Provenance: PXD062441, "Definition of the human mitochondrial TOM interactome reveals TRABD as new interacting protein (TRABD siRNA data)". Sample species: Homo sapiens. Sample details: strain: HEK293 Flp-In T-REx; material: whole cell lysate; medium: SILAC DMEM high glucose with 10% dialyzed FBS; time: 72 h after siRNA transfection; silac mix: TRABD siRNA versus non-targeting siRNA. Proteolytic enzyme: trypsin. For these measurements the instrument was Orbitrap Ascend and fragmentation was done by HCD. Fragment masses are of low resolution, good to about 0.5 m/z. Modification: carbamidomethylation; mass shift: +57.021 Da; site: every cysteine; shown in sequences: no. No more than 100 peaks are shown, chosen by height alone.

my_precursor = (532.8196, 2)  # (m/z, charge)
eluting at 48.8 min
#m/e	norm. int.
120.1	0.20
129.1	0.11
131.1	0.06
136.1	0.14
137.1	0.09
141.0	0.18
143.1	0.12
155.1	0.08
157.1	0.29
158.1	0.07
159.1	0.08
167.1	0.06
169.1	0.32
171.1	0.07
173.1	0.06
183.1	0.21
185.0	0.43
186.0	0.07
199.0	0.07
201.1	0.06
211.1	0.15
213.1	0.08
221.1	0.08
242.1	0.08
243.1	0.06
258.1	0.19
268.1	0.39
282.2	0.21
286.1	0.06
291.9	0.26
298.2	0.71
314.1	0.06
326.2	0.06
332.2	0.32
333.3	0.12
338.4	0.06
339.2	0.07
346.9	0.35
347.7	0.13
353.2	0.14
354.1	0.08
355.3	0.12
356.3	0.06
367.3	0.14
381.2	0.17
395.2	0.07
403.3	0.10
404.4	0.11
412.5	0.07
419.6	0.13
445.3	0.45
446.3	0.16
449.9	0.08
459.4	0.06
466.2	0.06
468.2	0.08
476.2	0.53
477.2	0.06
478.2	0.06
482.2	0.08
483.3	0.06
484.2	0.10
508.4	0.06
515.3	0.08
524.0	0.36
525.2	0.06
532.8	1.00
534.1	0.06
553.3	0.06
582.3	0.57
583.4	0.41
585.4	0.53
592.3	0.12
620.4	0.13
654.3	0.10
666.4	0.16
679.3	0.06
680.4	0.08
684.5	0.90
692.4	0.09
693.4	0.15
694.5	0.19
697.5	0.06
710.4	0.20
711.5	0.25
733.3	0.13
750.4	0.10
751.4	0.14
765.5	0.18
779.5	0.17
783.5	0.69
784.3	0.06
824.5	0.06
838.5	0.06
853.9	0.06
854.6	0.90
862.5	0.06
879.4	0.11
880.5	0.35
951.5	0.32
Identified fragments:
167.1 → y1-H2O
183.1 → a2
185.0 → y1
211.1 → b2
282.2 → b3
298.2 → y2
353.2 → a4
381.2 → b4
395.2 → y3-H2O
466.2 → y4-H2O
476.2 → y9++
484.2 → y4
524.0 → prec-H2O++
553.3 → a6
585.4 → y5
666.4 → y6-H2O
684.5 → y6
765.5 → y7-H2O
783.5 → y7
784.3 → y7 iso1
854.6 → y8
862.5 → b9-H2O
880.5 → b9
951.5 → y9
Match: LPAVVTADLR[Label:13C(6)15N(4)]
Posterior probability: 99%
Modified residues: a heavy SILAC label on R10
Molecular formula: C41[13C]6H83N9[15N]4O14
Backbone bonds with an ion: 8 of 9
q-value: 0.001
Precursor neutral mass: 1063.625 Da
Order not fixed by the main ion series: A7-D8